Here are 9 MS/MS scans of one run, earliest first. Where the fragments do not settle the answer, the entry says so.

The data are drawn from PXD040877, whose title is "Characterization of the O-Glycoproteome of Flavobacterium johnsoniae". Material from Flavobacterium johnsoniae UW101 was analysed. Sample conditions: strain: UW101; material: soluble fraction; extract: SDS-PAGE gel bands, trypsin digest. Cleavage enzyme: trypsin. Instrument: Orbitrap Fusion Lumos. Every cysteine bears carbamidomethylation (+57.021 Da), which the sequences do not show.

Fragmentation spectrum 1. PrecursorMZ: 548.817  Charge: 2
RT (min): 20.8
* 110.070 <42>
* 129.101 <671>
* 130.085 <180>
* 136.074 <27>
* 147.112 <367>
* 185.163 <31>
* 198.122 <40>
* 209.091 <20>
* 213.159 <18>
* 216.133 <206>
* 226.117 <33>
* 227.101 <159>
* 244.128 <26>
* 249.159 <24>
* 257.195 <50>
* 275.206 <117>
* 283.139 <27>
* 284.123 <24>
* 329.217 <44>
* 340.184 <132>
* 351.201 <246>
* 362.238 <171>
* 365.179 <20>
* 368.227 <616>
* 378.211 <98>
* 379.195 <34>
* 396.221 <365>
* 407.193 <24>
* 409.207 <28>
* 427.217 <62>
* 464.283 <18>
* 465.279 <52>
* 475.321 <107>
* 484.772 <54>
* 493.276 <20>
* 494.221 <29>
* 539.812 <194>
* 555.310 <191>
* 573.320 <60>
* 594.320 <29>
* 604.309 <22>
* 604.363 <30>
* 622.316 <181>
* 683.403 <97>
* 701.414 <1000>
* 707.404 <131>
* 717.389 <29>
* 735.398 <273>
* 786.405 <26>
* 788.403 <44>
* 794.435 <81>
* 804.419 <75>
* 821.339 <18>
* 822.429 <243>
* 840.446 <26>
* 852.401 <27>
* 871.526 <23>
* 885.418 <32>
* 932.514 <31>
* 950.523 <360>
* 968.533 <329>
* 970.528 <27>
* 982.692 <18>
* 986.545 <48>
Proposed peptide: KD[-18.0106]GLPEISKK
Posterior probability: 0.80
Ion assignments:
- y1-H2O, 129.10
- y1-NH3, 130.09
- y1, 147.11
- a2, 198.12
- b2-NH3, 209.09
- internal SK, 216.13
- b2, 226.12
- internal PE, 227.10
- y2-H2O, 257.20
- y2, 275.21
- b3, 283.14
- internal ISK, 329.22
- internal LPE, 340.18
- y3, 362.24
- internal D[-18.0106]GLP, 365.18
- a4, 368.23
- b4-H2O, 378.21
- b4-NH3, 379.20
- b4, 396.22
- internal PEIS, 427.22
- a5, 465.28
- y4, 475.32
- y9^2+, 484.77
- b5, 493.28
- precursor-H2O^2+, 539.81
- internal PEISK, 555.31
- a6, 594.32
- b6-H2O, 604.31
- y5, 604.36
- b6, 622.32
- y6-H2O, 683.40
- y6, 701.41
- a7, 707.40
- b7-H2O, 717.39
- b7, 735.40
- a8, 794.44
- b8-H2O, 804.42
- b8, 822.43
- y8, 871.53
- b9-H2O, 932.51
- b9, 950.52
- y9, 968.53

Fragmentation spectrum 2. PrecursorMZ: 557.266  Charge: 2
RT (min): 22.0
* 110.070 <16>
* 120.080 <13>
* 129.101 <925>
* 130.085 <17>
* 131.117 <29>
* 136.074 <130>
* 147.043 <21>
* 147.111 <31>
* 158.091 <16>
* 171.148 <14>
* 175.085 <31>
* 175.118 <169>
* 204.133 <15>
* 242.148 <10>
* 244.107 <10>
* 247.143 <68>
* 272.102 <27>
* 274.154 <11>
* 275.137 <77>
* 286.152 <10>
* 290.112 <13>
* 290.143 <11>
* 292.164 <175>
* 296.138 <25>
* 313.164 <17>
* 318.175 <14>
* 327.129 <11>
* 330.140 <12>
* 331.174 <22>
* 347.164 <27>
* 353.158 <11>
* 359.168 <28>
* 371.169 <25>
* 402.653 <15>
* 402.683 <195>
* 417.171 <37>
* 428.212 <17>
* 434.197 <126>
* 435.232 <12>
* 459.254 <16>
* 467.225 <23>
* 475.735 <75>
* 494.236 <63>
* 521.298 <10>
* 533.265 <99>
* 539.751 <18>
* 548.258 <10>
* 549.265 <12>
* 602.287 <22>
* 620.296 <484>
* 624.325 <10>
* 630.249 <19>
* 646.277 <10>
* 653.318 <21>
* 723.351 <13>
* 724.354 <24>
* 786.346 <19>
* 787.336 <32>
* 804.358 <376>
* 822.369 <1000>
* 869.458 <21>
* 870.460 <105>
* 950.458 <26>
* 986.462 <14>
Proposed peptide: YKW[+15.9949]SVSGDR
Posterior probability: 0.90
Molecular formula: C49H72N14O16; Calculated mass: 1112.5251 Da; Matched intensity: 65%
Ion assignments:
- immonium Y, 136.07
- y1-NH3, 158.09
- y1, 175.12
- internal W[+15.9949]S-H2O, 272.10
- b2-H2O, 274.15
- b2-NH3, 275.14
- internal W[+15.9949]S, 290.11
- y2, 290.14
- b2, 292.16
- y3-NH3, 330.14
- internal KW[+15.9949], 331.17
- y3, 347.16
- y7-H2O^2+, 402.68
- y4-NH3, 417.17
- y4, 434.20
- y8-NH3^2+, 467.23
- y8^2+, 475.74
- b3, 494.24
- y5, 533.27
- precursor-H2O^2+, 548.26
- y6-H2O, 602.29
- y6, 620.30
- y7-H2O, 804.36
- y7, 822.37
- y8, 950.46

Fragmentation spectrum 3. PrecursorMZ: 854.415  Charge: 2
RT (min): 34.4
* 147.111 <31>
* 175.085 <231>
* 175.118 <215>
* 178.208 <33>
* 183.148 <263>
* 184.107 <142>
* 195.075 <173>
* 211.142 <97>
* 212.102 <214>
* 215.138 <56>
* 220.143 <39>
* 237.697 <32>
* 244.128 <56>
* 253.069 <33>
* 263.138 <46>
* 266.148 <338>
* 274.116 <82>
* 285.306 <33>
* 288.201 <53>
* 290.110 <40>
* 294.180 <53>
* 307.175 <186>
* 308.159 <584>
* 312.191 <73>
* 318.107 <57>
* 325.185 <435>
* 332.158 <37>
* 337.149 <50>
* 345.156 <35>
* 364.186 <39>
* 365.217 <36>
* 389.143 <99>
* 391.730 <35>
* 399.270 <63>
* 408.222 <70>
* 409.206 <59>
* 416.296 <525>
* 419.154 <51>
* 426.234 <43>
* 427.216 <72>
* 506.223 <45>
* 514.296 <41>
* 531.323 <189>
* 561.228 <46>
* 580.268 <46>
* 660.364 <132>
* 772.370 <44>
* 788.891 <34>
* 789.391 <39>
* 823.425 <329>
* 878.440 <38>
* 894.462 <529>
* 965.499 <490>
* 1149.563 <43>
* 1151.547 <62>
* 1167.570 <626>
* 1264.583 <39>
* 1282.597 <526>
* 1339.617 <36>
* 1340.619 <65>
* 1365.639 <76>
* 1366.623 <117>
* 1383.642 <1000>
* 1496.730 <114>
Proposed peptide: NPITDW[+15.9949]AAYEDKLR
Posterior probability: 0.90
Molecular formula: C76H114N20O25; Calculated mass: 1706.8264 Da; Matched intensity: 85%
Ion assignments:
- y1, 175.12
- internal PI-CO, 183.15
- a2, 184.11
- b2-NH3, 195.08
- internal PI, 211.14
- b2, 212.10
- internal IT, 215.14
- internal DK, 244.13
- internal W[+15.9949]A, 274.12
- y2, 288.20
- internal DW[+15.9949]-CO, 290.11
- internal PIT-H2O, 294.18
- b3-H2O, 307.18
- b3-NH3, 308.16
- internal PIT, 312.19
- internal DW[+15.9949], 318.11
- b3, 325.19
- internal W[+15.9949]AA, 345.16
- internal DW[+15.9949]A, 389.14
- y3-NH3, 399.27
- b4-H2O, 408.22
- b4-NH3, 409.21
- y3, 416.30
- internal TDW[+15.9949], 419.15
- b4, 426.23
- internal PITD, 427.22
- y4-NH3, 514.30
- y4, 531.32
- y5, 660.36
- y6, 823.43
- y7, 894.46
- y8, 965.50
- y9-H2O, 1149.56
- y9, 1167.57
- y10-H2O, 1264.58
- y10, 1282.60
- y11-H2O, 1365.64
- y11-NH3, 1366.62
- y11, 1383.64
- y12, 1496.73

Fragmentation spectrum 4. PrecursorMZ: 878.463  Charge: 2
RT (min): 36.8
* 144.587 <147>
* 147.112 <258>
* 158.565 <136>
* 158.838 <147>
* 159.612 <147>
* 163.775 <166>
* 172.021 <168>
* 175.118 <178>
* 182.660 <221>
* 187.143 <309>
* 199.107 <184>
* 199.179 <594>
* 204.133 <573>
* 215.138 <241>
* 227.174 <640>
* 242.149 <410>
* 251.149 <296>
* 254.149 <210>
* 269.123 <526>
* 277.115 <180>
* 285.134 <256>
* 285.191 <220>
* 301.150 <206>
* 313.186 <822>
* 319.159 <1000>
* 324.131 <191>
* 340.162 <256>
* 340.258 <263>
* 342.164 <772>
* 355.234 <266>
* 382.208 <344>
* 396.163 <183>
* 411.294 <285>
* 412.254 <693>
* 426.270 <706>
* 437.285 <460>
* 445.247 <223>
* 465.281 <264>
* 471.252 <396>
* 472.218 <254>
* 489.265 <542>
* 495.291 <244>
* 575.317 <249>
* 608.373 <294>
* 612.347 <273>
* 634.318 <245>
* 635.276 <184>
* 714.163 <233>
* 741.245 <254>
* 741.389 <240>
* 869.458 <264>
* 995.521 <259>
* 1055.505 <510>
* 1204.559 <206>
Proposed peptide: ITLHFEQGELVGLN[+0.9840]GK
Posterior probability: 0.90
Molecular formula: C79H126N20O25; Calculated mass: 1754.9203 Da; Matched intensity: 27%
Ion assignments:
- y1, 147.11
- a2, 187.14
- y2, 204.13
- b2, 215.14
- y3-H2O, 301.15
- y3, 319.16
- a4, 437.29
- b4, 465.28
- y5, 489.27
- b5, 612.35
- b6, 741.39
- b9, 1055.51

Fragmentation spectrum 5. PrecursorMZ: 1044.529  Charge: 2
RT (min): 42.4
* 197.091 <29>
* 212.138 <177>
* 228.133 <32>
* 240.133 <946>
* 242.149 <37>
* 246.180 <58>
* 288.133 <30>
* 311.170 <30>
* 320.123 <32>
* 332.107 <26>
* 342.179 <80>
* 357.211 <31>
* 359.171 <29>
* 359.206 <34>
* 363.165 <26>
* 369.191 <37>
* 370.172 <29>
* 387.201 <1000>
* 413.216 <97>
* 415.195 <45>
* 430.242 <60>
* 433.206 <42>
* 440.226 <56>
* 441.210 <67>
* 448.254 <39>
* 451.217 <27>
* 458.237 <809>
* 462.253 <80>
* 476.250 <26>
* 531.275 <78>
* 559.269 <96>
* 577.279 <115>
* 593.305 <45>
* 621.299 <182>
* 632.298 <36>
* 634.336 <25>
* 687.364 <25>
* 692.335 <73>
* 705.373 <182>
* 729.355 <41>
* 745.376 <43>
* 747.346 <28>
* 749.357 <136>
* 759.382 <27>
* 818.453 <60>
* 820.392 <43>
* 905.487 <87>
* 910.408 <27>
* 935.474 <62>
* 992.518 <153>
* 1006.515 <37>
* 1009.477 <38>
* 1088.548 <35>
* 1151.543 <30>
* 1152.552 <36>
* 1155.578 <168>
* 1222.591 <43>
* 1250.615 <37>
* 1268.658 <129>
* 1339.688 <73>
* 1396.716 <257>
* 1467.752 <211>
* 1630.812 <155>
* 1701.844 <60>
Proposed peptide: [+26.0157]-VNFAYAGALYSSIKDSEVK
Posterior probability: 0.90
Calculated mass: 2087.0575 Da; Matched intensity: 84%
Ion assignments:
- a2, 212.14
- b2, 240.13
- internal GAL, 242.15
- y2, 246.18
- internal DSE, 332.11
- y3-H2O, 357.21
- a3, 359.21
- internal AYAG, 363.17
- b3-H2O, 369.19
- b3-NH3, 370.17
- b3, 387.20
- a4, 430.24
- b4-H2O, 440.23
- b4-NH3, 441.21
- internal LYSS, 451.22
- b4, 458.24
- y4, 462.25
- y5-H2O, 559.27
- y5, 577.28
- a5, 593.31
- b5, 621.30
- y6-H2O, 687.36
- b6, 692.34
- y6, 705.37
- b7, 749.36
- y7, 818.45
- b8, 820.39
- y8, 905.49
- y9, 992.52
- y10, 1155.58
- y11, 1268.66
- y12, 1339.69
- y13, 1396.72
- y14, 1467.75
- y15, 1630.81
- y16, 1701.84

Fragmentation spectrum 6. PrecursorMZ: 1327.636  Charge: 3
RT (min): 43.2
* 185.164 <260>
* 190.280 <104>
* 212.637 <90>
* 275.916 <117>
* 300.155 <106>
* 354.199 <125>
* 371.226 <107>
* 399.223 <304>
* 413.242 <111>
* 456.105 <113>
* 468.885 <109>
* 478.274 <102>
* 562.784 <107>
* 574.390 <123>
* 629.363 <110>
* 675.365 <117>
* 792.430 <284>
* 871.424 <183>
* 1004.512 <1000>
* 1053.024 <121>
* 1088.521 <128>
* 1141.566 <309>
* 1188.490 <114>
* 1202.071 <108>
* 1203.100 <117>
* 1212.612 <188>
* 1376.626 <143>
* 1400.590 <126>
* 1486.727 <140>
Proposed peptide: VIEGLYDGVSTSELDNLAAETAASM[+15.9949]TIAHPDYAQLAAR isolated at M+1
Posterior probability: 0.40
Close rivals: VIEGLYDGVSTSELDN[+0.9840]LAAETAASM[+15.9949]TIAHPDYAQLAAR - 0.20
A deamidated peptide is hard to tell from a heavier isotope of the unmodified one.
Ion assignments (top candidate):
- a2, 185.16
- internal IEG, 300.16
- a4, 371.23
- b4, 399.22
- y4-NH3, 413.24
- y10-NH3^2+, 562.78
- y6, 629.36
- b6, 675.37
- y7, 792.43
- y9, 1004.51
- y10, 1141.57
- y11, 1212.61

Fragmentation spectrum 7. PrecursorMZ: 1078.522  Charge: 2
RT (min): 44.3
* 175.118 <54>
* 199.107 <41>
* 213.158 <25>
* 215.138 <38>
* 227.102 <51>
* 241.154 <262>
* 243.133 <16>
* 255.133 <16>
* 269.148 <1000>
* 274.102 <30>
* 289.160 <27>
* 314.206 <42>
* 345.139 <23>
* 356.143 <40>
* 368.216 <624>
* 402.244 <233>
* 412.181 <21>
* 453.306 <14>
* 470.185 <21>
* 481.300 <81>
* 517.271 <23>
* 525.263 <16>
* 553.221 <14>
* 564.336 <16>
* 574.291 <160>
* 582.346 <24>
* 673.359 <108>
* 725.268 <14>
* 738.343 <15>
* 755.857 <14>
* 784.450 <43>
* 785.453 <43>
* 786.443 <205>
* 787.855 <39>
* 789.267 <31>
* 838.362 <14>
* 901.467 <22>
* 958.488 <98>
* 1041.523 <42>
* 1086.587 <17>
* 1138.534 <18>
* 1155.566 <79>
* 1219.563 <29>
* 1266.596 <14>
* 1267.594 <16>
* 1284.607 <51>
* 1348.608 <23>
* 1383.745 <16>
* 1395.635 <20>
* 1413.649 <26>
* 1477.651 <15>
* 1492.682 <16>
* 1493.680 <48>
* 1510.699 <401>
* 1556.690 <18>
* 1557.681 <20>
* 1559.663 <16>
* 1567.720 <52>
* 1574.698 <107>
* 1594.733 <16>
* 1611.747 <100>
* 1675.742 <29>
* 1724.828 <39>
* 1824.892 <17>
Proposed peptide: [+26.0157]-IEVITPEENM[+15.9949]GDIVGDLNR
Posterior probability: 0.85
Calculated mass: 2155.0467 Da; Matched intensity: 88%
Ion assignments:
- y1, 175.12
- internal TP, 199.11
- internal VI, 213.16
- internal IT, 215.14
- internal PE, 227.10
- a2, 241.15
- b2, 269.15
- y2, 289.16
- internal VIT, 314.21
- internal PEE, 356.14
- b3, 368.22
- y3, 402.24
- a4, 453.31
- internal PEEN, 470.19
- b4, 481.30
- y4, 517.27
- b5-H2O, 564.34
- y5, 574.29
- b5, 582.35
- y6, 673.36
- y14-CH4SO^2+, 755.86
- y7, 786.44
- y14^2+, 787.86
- y8, 901.47
- y9, 958.49
- y10-CH4SO, 1041.52
- y11-CH4SO, 1155.57
- y11, 1219.56
- y12-CH4SO, 1284.61
- y12, 1348.61
- y13-CH4SO, 1413.65
- y13, 1477.65
- y14-CH4SO, 1510.70
- y14-H2O, 1556.69
- y14-NH3, 1557.68
- y14, 1574.70
- y15-CH4SO, 1611.75
- y15, 1675.74
- y16-CH4SO, 1724.83

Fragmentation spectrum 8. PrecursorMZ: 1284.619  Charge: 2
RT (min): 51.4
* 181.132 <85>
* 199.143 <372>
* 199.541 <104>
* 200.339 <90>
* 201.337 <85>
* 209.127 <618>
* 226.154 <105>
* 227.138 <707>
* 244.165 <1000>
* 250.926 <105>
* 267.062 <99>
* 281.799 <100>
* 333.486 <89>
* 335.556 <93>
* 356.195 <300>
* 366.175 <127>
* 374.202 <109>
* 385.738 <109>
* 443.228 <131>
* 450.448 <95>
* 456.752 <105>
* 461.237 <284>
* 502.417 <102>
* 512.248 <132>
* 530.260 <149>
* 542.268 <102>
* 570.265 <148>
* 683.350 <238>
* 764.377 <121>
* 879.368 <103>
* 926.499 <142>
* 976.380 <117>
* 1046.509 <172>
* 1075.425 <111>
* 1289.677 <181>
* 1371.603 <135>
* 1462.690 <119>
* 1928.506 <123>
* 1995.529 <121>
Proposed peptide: [+26.0157]-ISFSSSDEDTALSYLHDLGFIPK
Posterior probability: 0.40
Ion assignments:
- a2, 199.14
- b2-H2O, 209.13
- y2-H2O, 226.15
- b2, 227.14
- y2, 244.17
- b3-H2O, 356.20
- internal LHD, 366.18
- b3, 374.20
- b4-H2O, 443.23
- b4, 461.24
- b5-H2O, 530.26
- b8, 879.37
- y8, 926.50
- b9-H2O, 976.38
- y11, 1289.68

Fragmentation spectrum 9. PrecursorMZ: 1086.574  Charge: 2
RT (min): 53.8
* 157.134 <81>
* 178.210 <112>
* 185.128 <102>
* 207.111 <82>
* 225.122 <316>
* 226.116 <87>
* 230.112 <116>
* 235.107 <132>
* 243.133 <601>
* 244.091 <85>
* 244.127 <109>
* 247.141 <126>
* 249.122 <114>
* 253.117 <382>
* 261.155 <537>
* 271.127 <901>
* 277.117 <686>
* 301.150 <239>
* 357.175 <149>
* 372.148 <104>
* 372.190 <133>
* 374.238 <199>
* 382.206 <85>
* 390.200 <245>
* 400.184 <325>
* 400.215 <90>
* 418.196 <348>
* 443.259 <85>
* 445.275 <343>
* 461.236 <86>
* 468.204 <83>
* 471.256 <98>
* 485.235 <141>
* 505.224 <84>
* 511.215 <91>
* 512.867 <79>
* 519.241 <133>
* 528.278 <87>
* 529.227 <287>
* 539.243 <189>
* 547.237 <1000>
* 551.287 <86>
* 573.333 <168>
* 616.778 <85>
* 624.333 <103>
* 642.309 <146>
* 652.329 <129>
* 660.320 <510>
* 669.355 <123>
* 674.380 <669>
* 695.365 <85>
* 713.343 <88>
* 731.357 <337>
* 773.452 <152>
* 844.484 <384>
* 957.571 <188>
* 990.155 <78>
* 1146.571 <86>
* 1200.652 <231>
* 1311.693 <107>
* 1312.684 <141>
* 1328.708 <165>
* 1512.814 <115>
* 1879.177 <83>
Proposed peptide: [+42.0106]-EVFEIALQNEIAVTQAINK
Posterior probability: 0.85
Molecular formula: C97H158N24O32; Calculated mass: 2171.1474 Da; Matched intensity: 79%
Ion assignments:
- internal IA-CO, 157.13
- internal IA, 185.13
- internal TQ, 230.11
- a2, 243.13
- internal NE, 244.09
- y2-NH3, 244.13
- internal VF, 247.14
- internal FE-CO, 249.12
- b2-H2O, 253.12
- y2, 261.16
- b2, 271.13
- internal FE, 277.12
- internal TQA, 301.15
- internal NEI, 357.18
- internal QNE, 372.15
- y3, 374.24
- a3, 390.20
- b3-H2O, 400.18
- internal AVTQ, 400.22
- b3, 418.20
- y4, 445.28
- internal FEIA, 461.24
- internal LQNE, 485.24
- a4, 519.24
- b4-H2O, 529.23
- b4, 547.24
- y5, 573.33
- b5-H2O, 642.31
- b5, 660.32
- y6, 674.38
- b6-H2O, 713.34
- b6, 731.36
- y7, 773.45
- y8, 844.48
- y9, 957.57
- y11, 1200.65
- y12-NH3, 1311.69
- y12, 1328.71